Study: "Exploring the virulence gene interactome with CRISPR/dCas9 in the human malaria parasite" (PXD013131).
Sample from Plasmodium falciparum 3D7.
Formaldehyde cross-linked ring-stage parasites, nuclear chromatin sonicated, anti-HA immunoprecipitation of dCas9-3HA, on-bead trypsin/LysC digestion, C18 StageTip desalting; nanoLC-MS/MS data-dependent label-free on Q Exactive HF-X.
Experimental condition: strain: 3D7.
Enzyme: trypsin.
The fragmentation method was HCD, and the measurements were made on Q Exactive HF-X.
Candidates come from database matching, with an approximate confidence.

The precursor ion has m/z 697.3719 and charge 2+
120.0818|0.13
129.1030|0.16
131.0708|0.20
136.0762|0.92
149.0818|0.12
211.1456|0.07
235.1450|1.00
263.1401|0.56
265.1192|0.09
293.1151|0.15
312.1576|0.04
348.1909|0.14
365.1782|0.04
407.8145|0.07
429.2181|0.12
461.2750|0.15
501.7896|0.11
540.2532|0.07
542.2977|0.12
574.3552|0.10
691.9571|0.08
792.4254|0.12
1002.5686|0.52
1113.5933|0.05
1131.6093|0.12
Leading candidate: VYEPLW[Dioxidation]LIGSGK [good]
Molecular formula: C66H100N14O19; Calculated mass: 1392.7289 Da; Backbone bonds with an ion: 6 of 11; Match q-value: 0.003; Protein match: 40S ribosomal protein S16, putative (PF3D7_0813900, Q8IAX5); Observed mass: 1392.729 Da
Assignments: 235.1450: a(2), 136.0762: immonium Y, 263.1401: b(2), 1002.5686: y(9), 129.1030: y(1)-H2O, 461.2750: y(5), 293.1151: internal YE, 348.1909: y(4), 1131.6093: y(10), 429.2181: internal PLW[Dioxidation], 542.2977: internal PLW[Dioxidation]L, 792.4254: y(7), 501.7896: y(9) 2+, 574.3552: y(6), 265.1192: internal YE-CO, 211.1456: internal PL, 1113.5933: y(10)-H2O